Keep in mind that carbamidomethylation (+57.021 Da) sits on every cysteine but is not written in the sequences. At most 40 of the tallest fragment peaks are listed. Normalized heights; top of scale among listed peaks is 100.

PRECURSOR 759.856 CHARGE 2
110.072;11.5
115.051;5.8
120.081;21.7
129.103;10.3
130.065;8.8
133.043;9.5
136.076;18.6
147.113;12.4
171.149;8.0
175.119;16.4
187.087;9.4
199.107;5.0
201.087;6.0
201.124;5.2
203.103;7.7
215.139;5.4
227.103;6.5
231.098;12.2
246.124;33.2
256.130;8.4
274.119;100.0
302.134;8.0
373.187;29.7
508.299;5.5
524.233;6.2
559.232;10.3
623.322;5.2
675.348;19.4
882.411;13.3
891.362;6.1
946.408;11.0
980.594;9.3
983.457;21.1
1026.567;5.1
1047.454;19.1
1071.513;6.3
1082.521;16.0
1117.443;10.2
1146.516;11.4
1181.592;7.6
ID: SWVVTGSDDM[+15.9949]HIR - good
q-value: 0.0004
Organism: Caenorhabditis elegans
Explained peaks:
imm(H): 110.072
y1: 175.119
internal VT: 201.124
a2: 246.124
b2: 274.119
b3: 373.187
y4-CH4SO: 508.299
y9++: 524.233
y5-CH4SO: 623.322
y8-CH4SO: 882.411
y8: 946.408
y9-CH4SO: 983.457
y9: 1047.454
y10-CH4SO: 1082.521
y10: 1146.516
y11-CH4SO: 1181.592

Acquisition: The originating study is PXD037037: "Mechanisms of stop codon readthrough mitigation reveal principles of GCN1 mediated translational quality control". The study's record names Caenorhabditis elegans and Homo sapiens. The peptides come from proteins digested with trypsin. Setup: Q Exactive HF, HCD.